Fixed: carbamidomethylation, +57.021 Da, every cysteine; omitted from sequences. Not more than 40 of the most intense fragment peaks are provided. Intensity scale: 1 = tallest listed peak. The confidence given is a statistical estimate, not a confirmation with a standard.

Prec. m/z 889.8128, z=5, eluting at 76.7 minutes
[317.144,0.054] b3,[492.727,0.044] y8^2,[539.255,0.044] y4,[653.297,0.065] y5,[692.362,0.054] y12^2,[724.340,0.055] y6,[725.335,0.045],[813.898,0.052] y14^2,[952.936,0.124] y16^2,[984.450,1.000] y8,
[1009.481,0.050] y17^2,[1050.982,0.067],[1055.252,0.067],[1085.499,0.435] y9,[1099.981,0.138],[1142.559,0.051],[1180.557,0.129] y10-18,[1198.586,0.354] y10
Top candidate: TQSAWNSDSEKPFDDHLQNGAVLYDNEGKLTPYANSNYR
Assignment confidence: fairly high, 90%
Elemental formula: C193H282N54O68
Calculated monoisotopic mass: 4444.0268 Da
Mass error: +0.2 ppm
Matched intensity: 87%
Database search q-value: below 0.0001
From protein: Glucosyltransferase-I (gtfB, P08987)
Position in protein: 340-378
Organism: Streptococcus mutans
Measured neutral mass: 4444.028 Da
Stretches of unproven order: T1-S3, A4-V22, Y24-D25, N26-E27, G28-K29, P32-Y33, S36-R39

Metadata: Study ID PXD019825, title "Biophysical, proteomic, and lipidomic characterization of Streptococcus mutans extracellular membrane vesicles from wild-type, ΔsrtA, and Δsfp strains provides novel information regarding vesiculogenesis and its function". Species: Streptococcus mutans serotype C. Experimental condition: material: cytoplasmic membrane; medium: Terleckyj defined medium; genotype: srtA deletion. The protease used was trypsin. The experiment used Q Exactive HF as its mass spectrometer.